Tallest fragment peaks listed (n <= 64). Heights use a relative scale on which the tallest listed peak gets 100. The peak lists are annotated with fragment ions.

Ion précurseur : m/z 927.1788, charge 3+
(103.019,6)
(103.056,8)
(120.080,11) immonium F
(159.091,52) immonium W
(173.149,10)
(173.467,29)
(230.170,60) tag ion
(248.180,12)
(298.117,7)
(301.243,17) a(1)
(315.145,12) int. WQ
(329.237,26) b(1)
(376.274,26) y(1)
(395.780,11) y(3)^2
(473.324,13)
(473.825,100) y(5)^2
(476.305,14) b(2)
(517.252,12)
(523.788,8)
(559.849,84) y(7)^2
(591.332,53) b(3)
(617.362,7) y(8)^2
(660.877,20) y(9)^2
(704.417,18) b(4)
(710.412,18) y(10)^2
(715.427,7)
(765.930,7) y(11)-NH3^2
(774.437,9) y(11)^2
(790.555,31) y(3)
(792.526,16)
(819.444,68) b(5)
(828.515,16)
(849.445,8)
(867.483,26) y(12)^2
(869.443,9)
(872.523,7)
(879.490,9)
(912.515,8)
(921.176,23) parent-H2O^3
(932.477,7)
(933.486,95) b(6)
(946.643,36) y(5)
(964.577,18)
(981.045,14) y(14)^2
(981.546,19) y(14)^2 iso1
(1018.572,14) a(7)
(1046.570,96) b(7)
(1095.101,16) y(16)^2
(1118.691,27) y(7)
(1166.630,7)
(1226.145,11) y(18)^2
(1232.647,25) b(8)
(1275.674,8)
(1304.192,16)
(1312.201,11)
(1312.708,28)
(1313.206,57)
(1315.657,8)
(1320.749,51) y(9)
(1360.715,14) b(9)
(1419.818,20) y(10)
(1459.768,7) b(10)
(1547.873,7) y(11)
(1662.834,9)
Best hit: [TMT6plex]-VFDLDNIWQVSDGDGVGK[TMT6plex]K[TMT6plex]
Probability: 99%
PTMs: a TMT 6/10/11-plex tag on the N-terminus, a TMT 6/10/11-plex tag on K18 and a TMT 6/10/11-plex tag on K19
Elemental formula: C117[13C]12H202N27[15N]3O37
Precursor error: -0.5 ppm
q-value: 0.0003
Protein match: Secreted protein (CTHT_0071970, G0SFS7)
Taxon: Chaetomium thermophilum
Stretches of unproven order: G13-D14, G15-V16, G17-K18

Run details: Derived from Thermochaetoides thermophila. The study asks how the thermophilic fungus Chaetomium thermophilum adapts to high temperature. Mycelia grown for 3 days at the minimum, optimum and maximum growth temperatures (30, 50 and 55 °C) were compared by TMT-labelled quantitative proteomics and HILIC-enriched N-glycoproteomics. Recorded for this sample: strain: CGMCC 3.17990; material: mycelium; medium: CCM medium; time: 3 days growth; temperature: 30, 50 and 55 °C mixed in one TMT set; fraction: 6. Proteolytic enzyme: trypsin. Acquired on Q Exactive Plus with HCD.